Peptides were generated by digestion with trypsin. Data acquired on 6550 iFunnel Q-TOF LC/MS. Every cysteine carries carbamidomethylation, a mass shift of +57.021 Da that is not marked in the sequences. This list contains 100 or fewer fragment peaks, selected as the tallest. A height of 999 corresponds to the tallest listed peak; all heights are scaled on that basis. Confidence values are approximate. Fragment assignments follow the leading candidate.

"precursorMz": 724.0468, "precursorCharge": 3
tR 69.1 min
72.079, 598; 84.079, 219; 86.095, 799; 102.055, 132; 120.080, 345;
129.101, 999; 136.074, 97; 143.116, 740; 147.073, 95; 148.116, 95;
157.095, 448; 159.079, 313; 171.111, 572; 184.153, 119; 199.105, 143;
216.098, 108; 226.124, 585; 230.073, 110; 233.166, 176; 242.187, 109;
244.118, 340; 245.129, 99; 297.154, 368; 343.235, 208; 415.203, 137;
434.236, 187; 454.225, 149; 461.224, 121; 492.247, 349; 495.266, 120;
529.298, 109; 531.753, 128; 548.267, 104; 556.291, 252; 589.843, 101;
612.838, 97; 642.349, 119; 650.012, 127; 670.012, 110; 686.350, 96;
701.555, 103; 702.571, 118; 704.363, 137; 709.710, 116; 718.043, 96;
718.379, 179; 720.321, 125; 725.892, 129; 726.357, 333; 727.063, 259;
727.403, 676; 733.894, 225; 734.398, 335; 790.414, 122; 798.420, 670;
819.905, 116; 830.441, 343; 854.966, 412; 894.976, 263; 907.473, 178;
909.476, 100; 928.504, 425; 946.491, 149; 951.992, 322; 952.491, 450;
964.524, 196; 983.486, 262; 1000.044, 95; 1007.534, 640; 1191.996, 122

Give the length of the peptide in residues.
Residue count: 20.

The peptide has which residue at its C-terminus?
It is lysine (K).

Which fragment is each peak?
| m/z | ion |
|---|---|
| 343.235 | y3 +PVK |
| 529.298 | y5 +GE |
| 983.486 | y9 |
| 492.247 | y9²⁺ |
| 556.291 | y10²⁺ +K |
| 612.838 | y11²⁺ +L |
| 733.894 | y13²⁺ +EL |
| 798.420 | y14²⁺ +E |
| 854.966 | y15²⁺ +I |
| 928.504 | y16²⁺ +F |
| 1007.534 | y18²⁺ +SA |
| 157.095 | b2 +GV |
| 704.363 | b7 |
| 946.491 | b9 +EL |
| 297.154 | b4-H2O |
| 686.350 | b7-H2O |
| 129.101 | a2 |
| 718.043 | parent-H2O³⁺ |
| 718.379 | parent-NH3³⁺ |
| 242.187 | internal LK |
| 72.079 | immonium V |
| 86.095 | immonium L/I |
| 102.055 | immonium E |
| 120.080 | immonium F |
| 734.398 | y13²⁺ M+1 |

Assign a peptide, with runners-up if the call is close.
GVSAFIEELLKPQNDGEPVK
Estimated probability: 99%